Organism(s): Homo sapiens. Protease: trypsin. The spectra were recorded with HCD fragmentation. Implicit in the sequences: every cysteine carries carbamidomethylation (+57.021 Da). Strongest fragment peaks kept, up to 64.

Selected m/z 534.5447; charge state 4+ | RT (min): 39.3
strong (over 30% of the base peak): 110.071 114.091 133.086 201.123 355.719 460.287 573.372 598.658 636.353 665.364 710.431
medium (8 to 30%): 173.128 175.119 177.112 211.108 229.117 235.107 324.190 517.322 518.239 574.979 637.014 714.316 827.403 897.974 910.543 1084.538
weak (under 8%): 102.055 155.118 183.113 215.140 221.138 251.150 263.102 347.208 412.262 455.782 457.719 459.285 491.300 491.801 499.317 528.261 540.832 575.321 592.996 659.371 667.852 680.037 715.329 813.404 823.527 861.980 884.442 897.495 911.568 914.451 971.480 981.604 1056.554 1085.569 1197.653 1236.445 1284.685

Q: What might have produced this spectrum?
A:
1) [Acetyl]-VSLAADRGGADVASIHLLTAR, probability 0.99

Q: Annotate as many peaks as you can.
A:
- H immonium, 110.071
- a1, 114.091
- y1, 175.119
- a2, 201.123
- b2-H2O, 211.108
- int(LT), 215.140
- b2, 229.117
- int(IH), 251.150
- b3-H2O, 324.190
- y3, 347.208
- y6^2+, 355.719
- y7^2+, 412.262
- y8^2+, 455.782
- y4, 460.287
- y9^2+, 491.300
- b11^2+, 528.261
- y10^2+, 540.832
- y5, 573.372
- y17^3+, 574.979
- y18^3+, 598.658
- y19^3+, 636.353
- y20^3+, 665.364
- y6, 710.431
- y7, 823.527
- y17^2+, 861.980
- y18^2+, 897.495
- y8, 910.543

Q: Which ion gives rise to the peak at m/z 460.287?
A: What appears at m/z 460.287 is y4, namely the last 4 residues (LTAR), charge 1+.

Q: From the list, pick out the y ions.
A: y1, y3, y4, y5, y6, y7, y8, y9, y10, y17, y18, y19 and y20.